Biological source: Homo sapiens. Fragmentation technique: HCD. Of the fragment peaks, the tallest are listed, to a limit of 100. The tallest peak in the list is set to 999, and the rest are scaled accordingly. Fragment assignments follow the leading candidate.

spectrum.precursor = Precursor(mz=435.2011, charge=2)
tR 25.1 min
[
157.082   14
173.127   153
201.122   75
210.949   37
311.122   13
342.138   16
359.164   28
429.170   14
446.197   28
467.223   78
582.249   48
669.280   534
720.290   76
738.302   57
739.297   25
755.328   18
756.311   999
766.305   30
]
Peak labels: 311.122 [y2+], 467.223 [y3+], 582.249 [y4+], 669.280 [y5+], 756.311 [y6+], 201.122 [b2+], 738.302 [y6-H2O+], 173.127 [a2+], 359.164 [internal SDR], 446.197 [internal SSDR]
Match: ISSDRYE [secure, 99%]
Chemical formula: C36H56N10O15 | Bond coverage: 5 of 6 | Neutral mass: 868.388 Da | Stretches of unproven order: Y6-E7